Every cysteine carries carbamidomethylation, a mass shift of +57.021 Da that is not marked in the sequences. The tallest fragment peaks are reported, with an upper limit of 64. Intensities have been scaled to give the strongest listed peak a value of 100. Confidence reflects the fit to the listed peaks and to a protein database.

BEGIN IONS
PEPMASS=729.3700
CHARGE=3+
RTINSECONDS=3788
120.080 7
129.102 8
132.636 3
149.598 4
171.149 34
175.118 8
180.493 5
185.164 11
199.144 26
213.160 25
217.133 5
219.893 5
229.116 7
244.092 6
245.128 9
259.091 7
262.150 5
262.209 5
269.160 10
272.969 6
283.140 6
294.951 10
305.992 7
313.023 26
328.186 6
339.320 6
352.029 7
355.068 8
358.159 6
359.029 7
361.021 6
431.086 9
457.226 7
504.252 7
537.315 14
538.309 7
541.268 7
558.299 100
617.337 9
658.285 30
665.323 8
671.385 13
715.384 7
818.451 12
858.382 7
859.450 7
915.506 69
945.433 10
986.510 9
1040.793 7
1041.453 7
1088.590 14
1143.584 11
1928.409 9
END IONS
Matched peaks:
- 175.118: y1
- 262.150: y2
- 558.299: y5
- 671.385: y6
- 818.451: y7
- 915.506: y8
- 1143.584: y10
- 199.144: b2
- 328.186: b3
- 457.226: b4
- 245.128: y2-NH3
- 541.268: y5-NH3
- 171.149: a2
- 229.116: internal VE
- 259.091: internal EE
- 283.140: internal PNA
- 358.159: internal VEE
- 120.080: immonium F
Plausible peptides:
1. VVEEPNAFGVNNPFLPQASR with an M+1 precursor 65%
2. VVEEPN(deam)AFGVNNPFLPQASR 20%
Species: Homo sapiens; Measured neutral mass: 2185.088 Da (M+1 peak)

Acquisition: The sample was obtained from Homo sapiens. Proteins were cut into peptides with trypsin. The data were collected using HCD fragmentation.